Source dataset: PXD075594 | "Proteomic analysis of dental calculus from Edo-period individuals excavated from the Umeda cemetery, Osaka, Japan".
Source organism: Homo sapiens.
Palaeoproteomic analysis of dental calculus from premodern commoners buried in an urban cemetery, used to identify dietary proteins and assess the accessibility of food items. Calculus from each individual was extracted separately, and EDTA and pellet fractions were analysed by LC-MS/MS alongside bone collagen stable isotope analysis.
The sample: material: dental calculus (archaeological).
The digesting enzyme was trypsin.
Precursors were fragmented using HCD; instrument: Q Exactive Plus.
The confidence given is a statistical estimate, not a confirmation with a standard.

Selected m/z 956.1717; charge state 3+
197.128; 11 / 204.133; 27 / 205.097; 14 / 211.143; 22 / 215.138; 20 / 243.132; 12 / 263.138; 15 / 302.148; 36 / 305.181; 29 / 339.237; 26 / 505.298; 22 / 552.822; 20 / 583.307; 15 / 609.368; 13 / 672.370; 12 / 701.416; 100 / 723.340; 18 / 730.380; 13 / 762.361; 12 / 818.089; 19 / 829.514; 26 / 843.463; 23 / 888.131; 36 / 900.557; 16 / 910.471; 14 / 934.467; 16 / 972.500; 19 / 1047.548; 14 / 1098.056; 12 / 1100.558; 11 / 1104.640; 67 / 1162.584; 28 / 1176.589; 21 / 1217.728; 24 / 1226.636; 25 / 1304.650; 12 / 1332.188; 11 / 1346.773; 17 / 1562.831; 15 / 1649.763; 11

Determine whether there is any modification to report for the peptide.
Yes. To be listed: deamidation on Q14.

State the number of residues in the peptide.
It contains 26 residues.

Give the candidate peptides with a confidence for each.
* GFPIKEDFLEQSEQ[+0.9840]LFGAKPVSLTGK (very high, 98%)

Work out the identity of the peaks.
- 197.128: int. PV
- 204.133: y2
- 205.097: b2
- 211.143: int. PI
- 215.138: int. LT
- 243.132: int. LE
- 302.148: b3
- 305.181: y3
- 339.237: int. PIK
- 505.298: y5
- 552.822: y11++
- 583.307: int. PIKED
- 609.368: y12++
- 672.370: b6
- 701.416: y7
- 730.380: int. PIKEDF
- 829.514: y8
- 888.131: y24+++
- 900.557: y9
- 910.471: y17++
- 934.467: b8
- 1047.548: b9
- 1098.056: y20++
- 1104.640: y11
- 1162.584: y21++
- 1176.589: b10
- 1217.728: y12
- 1226.636: y22++
- 1304.650: b11
- 1332.188: b24++
- 1346.773: y13
- 1562.831: y15
- 1649.763: b14